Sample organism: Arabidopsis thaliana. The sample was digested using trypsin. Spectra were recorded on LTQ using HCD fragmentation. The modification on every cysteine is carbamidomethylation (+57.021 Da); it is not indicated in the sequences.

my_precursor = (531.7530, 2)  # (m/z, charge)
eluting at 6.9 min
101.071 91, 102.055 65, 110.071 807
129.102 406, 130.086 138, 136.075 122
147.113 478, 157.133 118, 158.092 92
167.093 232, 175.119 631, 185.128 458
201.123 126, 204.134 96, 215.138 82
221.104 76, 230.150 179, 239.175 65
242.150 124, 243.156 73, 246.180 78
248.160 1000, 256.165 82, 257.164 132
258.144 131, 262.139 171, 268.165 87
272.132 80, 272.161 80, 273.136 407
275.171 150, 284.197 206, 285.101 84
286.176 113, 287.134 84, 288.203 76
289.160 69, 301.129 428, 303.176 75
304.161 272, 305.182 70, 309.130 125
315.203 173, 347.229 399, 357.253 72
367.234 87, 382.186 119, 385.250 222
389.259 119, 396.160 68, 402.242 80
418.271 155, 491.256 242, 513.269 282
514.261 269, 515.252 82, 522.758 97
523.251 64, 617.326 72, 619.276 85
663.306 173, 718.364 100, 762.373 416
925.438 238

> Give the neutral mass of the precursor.
M = (m/z − 1.00728) × 2 = 1061.491 Da.

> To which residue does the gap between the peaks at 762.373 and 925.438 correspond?
Gap of 163.065 observed, consistent with residue mass 163.063 for tyrosine (Y).

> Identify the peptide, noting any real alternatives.
HYVGDGGTTR
Conf.: confident, 99%

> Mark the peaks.
175.119 y1 +R | 491.256 y5 | 663.306 y7 +GD | 762.373 y8 +V | 925.438 y9 +Y | 301.129 b2 +HY | 158.092 y1-NH3 | 382.186 b3-H2O | 273.136 a2 | 110.071 immonium H | 136.075 immonium Y

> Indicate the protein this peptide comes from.
Glycosyl hydrolase family protein (BGLC3, A0A1P8B9U3), residues 249 to 258 (not unique: other genes encoding it, 3).

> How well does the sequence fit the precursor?
Calculation gives m/z 531.7518, hence an error of +2.3 ppm.